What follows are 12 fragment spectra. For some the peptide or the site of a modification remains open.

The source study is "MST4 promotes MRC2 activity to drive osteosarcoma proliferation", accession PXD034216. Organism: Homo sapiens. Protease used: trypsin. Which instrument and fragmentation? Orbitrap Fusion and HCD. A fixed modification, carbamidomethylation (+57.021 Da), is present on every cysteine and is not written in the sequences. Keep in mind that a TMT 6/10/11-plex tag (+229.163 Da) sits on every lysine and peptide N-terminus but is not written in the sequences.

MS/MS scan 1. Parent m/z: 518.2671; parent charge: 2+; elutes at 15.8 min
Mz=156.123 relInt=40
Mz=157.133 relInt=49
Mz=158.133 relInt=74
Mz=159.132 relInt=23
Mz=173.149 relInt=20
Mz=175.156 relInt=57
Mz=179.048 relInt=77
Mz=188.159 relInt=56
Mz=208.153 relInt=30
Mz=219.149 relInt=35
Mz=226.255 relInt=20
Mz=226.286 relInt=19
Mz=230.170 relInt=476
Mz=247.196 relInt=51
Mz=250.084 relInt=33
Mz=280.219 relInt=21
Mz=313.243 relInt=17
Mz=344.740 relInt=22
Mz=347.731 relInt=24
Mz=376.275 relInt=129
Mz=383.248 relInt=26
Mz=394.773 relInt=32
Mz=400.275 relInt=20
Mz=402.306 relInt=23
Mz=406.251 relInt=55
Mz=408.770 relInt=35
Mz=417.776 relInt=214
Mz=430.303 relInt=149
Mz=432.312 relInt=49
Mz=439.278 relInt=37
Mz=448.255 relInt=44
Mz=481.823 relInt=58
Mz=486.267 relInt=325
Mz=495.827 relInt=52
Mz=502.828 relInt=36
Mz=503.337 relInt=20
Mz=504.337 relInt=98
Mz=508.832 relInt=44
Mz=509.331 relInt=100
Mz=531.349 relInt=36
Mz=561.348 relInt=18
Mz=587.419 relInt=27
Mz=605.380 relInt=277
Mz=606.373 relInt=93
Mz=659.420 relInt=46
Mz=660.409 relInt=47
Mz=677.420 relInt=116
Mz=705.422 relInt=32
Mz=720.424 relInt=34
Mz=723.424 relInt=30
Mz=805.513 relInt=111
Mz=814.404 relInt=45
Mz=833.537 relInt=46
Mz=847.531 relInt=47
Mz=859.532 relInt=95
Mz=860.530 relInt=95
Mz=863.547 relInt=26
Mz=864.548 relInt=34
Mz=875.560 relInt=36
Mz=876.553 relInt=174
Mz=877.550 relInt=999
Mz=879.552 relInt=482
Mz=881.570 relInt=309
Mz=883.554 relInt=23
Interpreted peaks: nothing assigned
What it could be: unidentified

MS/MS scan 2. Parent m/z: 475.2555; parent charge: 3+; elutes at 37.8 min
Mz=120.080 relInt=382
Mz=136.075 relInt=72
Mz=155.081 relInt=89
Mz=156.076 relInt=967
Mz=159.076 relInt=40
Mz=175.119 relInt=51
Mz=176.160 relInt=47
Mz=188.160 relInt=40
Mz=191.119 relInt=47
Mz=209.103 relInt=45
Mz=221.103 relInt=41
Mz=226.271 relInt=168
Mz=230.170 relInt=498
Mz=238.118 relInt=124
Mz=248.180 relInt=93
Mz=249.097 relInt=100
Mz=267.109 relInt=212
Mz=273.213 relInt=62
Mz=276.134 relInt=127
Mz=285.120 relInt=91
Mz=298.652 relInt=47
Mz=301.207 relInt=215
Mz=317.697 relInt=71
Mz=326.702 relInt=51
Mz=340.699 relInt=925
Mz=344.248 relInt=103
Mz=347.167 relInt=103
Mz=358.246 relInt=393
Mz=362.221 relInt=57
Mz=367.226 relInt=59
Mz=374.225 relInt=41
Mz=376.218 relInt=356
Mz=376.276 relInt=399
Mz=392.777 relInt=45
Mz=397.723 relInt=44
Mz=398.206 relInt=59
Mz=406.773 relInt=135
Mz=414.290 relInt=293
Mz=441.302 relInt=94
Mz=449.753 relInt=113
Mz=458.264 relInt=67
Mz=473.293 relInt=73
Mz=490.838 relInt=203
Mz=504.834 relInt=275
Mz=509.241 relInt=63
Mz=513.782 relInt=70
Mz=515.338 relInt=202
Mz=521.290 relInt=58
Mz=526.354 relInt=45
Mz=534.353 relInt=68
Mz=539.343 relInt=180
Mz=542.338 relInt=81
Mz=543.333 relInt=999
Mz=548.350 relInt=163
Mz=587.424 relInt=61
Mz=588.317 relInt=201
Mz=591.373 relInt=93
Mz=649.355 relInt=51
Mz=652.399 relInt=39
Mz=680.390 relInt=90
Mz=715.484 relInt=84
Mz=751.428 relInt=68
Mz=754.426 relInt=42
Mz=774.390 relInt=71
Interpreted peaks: nothing assigned
What it could be: no reliable match

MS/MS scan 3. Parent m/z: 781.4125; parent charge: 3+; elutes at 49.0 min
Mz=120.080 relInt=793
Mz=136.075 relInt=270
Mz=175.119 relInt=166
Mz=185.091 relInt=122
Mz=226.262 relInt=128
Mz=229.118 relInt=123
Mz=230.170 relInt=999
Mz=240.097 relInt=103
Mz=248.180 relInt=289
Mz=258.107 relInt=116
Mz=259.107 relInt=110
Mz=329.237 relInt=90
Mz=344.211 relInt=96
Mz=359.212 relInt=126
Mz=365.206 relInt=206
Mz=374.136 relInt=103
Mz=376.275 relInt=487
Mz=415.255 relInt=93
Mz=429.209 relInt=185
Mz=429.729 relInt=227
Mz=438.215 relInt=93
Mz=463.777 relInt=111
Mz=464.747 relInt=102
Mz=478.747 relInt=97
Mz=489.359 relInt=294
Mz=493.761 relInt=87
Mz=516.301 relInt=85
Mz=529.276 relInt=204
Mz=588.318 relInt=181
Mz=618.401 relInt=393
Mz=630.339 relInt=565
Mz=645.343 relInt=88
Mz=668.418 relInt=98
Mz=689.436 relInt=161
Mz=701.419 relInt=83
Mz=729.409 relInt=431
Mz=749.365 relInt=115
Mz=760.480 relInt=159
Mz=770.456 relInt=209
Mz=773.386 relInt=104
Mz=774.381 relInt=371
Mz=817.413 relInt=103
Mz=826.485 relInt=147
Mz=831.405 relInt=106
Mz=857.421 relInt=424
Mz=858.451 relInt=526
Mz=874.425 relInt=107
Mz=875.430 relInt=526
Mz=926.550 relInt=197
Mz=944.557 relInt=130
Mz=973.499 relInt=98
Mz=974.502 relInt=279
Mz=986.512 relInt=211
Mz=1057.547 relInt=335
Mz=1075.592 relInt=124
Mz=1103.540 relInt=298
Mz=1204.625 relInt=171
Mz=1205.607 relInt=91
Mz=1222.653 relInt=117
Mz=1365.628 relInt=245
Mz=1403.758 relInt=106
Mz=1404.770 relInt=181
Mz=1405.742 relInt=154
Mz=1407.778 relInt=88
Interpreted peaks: nothing assigned
What it could be: no reliable match

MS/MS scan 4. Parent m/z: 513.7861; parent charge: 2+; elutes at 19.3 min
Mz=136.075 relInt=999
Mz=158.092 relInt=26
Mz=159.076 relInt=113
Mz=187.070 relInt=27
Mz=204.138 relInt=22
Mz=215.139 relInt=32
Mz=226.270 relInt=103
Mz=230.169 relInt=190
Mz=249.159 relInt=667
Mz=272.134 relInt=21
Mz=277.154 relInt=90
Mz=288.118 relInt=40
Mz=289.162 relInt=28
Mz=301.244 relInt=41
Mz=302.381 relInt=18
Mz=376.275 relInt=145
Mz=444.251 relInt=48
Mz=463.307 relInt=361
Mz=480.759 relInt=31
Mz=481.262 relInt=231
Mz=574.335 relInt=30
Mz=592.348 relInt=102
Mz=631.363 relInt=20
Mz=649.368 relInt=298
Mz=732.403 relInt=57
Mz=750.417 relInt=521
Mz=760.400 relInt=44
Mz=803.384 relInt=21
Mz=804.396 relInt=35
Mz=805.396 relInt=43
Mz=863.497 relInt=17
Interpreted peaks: nothing assigned
What it could be: no peptide assigned

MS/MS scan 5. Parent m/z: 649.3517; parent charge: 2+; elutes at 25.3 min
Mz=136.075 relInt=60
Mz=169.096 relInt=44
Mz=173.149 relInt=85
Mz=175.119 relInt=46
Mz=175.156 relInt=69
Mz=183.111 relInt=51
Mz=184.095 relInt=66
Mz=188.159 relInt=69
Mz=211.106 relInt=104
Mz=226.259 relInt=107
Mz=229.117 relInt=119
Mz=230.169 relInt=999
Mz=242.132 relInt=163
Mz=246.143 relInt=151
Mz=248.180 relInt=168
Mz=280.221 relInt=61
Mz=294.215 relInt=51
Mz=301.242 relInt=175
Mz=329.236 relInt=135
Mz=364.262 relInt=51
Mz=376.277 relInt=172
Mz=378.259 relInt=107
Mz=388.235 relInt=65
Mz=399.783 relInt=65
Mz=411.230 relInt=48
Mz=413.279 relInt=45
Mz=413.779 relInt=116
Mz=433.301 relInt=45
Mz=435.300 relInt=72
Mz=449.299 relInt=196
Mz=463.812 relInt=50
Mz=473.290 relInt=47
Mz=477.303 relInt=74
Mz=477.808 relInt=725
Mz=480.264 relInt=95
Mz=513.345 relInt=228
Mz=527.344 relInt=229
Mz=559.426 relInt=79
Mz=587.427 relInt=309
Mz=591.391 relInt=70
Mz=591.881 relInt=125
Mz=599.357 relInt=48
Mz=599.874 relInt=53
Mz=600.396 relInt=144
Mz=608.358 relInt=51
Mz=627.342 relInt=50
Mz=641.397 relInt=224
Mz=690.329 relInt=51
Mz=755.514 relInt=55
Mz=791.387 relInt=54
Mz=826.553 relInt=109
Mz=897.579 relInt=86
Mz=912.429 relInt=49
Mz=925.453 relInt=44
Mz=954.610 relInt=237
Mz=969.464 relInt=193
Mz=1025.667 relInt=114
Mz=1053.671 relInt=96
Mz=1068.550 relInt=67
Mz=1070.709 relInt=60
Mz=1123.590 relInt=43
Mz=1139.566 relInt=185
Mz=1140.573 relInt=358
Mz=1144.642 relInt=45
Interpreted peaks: intact tag at 230.169 | a1 at 301.242 | b1 at 329.236 | y1 at 376.277 | b3 at 473.290 | y3 at 608.358 | b6 at 791.387 | y7 at 969.464
What it could be:
1. VGSGCTMK 70%
2. none of these 30%

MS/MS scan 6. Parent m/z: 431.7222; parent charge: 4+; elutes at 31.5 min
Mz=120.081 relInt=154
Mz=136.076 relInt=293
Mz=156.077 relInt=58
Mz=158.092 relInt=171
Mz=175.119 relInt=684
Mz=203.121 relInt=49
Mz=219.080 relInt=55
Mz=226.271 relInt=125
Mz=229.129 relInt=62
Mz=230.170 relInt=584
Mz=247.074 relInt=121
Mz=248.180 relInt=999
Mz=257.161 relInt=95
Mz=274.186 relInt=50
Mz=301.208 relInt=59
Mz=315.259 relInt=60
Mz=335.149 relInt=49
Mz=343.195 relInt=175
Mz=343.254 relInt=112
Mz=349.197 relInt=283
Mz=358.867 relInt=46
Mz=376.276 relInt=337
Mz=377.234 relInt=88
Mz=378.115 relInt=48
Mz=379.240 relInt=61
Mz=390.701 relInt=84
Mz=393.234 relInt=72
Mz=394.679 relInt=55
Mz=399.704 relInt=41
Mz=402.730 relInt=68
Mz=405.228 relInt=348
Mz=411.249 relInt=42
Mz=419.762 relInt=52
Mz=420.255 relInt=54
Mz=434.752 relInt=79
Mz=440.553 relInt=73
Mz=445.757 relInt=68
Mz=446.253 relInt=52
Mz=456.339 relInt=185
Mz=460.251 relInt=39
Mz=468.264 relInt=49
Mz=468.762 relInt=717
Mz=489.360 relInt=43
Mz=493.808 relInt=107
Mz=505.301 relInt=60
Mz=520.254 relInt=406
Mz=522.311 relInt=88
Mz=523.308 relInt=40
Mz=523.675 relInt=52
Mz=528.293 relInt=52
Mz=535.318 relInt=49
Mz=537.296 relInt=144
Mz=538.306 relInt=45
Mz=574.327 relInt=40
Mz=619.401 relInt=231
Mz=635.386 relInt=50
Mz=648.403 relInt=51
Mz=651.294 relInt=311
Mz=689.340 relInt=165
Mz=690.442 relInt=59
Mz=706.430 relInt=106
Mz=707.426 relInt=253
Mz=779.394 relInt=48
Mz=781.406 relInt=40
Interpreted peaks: nothing assigned
What it could be: unassigned

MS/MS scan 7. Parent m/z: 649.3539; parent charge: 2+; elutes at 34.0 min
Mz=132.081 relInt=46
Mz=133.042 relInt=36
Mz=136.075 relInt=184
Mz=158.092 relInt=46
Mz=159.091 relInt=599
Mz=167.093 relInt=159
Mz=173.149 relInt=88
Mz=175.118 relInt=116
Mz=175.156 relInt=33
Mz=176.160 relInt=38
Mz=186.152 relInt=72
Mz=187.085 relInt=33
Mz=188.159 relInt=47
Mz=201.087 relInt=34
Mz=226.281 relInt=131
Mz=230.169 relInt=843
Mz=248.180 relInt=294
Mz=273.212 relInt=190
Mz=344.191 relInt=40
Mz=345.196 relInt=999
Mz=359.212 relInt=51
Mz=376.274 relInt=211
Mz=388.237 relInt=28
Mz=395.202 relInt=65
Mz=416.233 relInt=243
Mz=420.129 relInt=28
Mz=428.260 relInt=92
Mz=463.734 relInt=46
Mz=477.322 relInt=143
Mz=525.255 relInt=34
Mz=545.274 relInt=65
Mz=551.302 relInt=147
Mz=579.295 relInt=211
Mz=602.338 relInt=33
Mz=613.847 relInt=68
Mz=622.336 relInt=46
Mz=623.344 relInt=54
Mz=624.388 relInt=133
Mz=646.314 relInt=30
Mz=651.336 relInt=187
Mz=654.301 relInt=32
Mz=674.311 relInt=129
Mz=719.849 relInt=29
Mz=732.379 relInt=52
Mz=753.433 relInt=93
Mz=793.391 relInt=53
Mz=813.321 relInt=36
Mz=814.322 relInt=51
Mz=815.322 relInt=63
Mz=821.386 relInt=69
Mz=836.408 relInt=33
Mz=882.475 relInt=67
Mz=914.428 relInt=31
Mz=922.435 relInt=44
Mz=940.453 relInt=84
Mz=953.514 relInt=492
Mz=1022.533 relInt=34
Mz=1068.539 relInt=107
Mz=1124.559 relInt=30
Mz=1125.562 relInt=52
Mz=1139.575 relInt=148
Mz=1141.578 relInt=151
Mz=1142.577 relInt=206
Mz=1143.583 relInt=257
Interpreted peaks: nothing assigned
What it could be: not identified

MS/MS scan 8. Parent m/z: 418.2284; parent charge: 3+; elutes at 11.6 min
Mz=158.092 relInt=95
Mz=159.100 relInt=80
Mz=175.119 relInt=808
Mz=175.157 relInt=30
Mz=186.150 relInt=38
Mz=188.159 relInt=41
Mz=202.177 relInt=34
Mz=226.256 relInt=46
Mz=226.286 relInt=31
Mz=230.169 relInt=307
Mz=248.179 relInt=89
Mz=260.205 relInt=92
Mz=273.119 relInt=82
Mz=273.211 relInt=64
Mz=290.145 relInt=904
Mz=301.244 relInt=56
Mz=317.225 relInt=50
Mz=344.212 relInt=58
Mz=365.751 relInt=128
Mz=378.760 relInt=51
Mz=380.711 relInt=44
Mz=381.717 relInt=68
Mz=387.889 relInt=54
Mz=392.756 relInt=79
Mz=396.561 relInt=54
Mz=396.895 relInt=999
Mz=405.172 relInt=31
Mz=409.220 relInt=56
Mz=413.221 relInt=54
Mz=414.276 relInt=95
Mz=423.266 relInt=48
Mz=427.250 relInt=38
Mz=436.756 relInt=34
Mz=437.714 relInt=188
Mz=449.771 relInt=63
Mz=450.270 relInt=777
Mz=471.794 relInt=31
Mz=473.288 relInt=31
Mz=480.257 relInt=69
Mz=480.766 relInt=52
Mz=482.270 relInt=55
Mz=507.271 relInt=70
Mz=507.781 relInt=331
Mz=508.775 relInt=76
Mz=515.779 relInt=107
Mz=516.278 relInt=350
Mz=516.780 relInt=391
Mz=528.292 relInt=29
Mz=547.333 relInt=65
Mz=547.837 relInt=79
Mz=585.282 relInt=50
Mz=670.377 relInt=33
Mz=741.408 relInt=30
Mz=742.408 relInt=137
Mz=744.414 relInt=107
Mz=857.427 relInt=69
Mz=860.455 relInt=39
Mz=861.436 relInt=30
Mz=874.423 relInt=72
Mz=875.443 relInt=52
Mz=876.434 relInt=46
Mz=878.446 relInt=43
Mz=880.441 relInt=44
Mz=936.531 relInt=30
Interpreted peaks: y1-17 at 158.092 | y1 at 175.119 | intact tag at 230.169 | y2-17 at 273.119 | y2 at 290.145 | b2 at 344.212 | y4^2 at 381.717 | prec-64^3 at 396.895 | y3 at 405.172 | b3-64 at 427.250 | b5^2 at 482.270 | y4-18 at 744.414
What it could be:
1. GGM(ox)KDDR 85%
2. none of these 15%
Mods: oxidation on M3
Chemical formula: C45[13C]8H91N13[15N]2O17S
Precursor error: -1.1 ppm
Protein: Probable ATP-dependent RNA helicase DDX5 (DDX5, P17844)
Species: Homo sapiens

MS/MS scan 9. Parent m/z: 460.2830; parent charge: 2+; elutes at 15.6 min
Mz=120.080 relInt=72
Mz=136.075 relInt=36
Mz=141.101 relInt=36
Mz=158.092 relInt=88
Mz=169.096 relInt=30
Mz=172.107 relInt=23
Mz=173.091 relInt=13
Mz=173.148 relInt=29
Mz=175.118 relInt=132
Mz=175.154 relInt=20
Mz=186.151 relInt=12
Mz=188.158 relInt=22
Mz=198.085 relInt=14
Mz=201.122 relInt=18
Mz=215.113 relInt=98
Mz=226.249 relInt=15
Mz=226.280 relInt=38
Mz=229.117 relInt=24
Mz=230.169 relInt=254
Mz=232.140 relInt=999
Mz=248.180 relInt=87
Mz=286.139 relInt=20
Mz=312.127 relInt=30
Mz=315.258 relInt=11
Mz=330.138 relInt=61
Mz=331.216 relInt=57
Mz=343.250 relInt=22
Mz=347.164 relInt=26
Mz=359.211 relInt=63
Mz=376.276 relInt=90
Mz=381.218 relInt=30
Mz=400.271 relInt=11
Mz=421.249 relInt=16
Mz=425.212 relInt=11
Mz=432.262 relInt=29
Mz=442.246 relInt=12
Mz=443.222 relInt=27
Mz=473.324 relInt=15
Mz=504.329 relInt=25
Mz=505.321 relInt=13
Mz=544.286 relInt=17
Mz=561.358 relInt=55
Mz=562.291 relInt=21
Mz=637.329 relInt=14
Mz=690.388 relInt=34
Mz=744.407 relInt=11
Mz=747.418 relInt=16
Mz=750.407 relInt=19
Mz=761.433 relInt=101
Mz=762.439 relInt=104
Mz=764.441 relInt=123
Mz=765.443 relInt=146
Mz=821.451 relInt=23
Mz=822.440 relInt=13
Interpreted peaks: nothing assigned
What it could be: unassigned

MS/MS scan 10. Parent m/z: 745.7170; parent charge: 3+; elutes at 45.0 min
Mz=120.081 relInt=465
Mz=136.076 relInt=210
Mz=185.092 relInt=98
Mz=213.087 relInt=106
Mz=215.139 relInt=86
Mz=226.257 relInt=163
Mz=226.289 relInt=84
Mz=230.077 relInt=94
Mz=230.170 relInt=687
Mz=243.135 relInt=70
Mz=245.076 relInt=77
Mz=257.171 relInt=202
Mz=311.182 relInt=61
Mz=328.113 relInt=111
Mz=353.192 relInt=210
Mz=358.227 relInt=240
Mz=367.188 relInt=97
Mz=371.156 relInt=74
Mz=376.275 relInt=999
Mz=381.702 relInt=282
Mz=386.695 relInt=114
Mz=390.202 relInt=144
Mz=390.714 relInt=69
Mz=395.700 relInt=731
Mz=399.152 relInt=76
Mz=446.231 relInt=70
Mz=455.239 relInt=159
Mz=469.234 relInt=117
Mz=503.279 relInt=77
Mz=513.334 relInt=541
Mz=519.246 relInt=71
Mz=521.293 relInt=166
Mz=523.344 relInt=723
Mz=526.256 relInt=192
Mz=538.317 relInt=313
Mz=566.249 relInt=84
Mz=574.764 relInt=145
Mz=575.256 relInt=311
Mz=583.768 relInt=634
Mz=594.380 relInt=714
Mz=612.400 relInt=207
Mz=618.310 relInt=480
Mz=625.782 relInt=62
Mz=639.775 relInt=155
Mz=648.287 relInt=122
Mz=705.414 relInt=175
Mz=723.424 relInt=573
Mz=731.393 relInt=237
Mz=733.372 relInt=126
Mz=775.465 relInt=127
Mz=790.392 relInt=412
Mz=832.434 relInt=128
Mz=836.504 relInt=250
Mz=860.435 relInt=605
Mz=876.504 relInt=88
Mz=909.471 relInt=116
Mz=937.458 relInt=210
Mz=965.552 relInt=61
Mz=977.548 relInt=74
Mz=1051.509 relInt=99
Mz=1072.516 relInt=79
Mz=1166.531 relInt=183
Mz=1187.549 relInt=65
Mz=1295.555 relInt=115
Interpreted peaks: nothing assigned
What it could be: not identified

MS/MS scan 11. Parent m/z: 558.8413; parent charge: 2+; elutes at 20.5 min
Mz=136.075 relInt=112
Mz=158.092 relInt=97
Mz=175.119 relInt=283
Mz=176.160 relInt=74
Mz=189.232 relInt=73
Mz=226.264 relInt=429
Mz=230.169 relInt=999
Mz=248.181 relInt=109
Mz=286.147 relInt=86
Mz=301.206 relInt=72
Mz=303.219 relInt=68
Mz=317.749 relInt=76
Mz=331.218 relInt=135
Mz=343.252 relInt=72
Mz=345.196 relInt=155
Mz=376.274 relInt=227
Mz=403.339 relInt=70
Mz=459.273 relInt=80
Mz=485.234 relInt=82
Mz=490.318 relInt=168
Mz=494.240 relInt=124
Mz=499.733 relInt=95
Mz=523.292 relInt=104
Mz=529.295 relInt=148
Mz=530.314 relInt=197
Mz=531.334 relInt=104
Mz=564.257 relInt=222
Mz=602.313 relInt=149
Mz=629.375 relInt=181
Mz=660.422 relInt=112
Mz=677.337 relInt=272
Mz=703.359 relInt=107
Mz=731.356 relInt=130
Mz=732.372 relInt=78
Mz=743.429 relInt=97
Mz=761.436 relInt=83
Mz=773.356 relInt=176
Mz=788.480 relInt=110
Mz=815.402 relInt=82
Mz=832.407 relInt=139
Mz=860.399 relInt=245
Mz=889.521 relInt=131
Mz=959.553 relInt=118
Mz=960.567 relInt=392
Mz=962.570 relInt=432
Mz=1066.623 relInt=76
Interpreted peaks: nothing assigned
What it could be: none found

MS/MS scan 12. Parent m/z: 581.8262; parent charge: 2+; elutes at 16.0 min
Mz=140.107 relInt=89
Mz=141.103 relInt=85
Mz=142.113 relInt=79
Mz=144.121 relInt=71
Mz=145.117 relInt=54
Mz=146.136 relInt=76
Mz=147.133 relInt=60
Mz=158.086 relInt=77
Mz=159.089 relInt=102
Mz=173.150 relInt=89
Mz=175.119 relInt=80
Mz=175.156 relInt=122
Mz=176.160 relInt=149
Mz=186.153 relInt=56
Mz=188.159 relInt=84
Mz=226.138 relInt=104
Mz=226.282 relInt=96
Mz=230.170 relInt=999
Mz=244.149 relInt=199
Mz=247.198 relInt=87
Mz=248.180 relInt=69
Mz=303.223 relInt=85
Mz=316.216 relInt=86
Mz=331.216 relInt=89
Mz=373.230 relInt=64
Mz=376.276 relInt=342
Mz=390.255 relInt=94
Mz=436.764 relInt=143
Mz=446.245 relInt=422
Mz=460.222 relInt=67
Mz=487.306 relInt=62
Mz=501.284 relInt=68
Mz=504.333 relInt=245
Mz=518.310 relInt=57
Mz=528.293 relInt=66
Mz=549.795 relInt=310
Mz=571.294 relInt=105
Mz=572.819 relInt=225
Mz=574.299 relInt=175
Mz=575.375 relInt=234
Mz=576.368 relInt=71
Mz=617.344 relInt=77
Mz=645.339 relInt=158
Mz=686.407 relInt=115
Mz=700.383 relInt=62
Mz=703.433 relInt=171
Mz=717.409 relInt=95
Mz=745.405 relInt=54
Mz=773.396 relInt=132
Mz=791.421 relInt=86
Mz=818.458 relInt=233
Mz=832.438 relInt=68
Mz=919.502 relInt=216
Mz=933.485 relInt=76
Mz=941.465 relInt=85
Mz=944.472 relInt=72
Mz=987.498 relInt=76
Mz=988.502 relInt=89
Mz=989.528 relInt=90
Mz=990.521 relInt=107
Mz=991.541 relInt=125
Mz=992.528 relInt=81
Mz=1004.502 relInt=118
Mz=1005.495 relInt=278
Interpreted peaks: y1 at 175.119 | intact tag at 230.170 | a1 at 303.223 | b1 at 331.216 | a2 at 390.255 | a3 at 518.310 | b3-18 at 528.293 | prec-18^2 at 572.819 | b4 at 617.344 | y6 at 745.405 | b6 at 832.438
What it could be:
1. TSQASQRR 50%
2. none of these 50%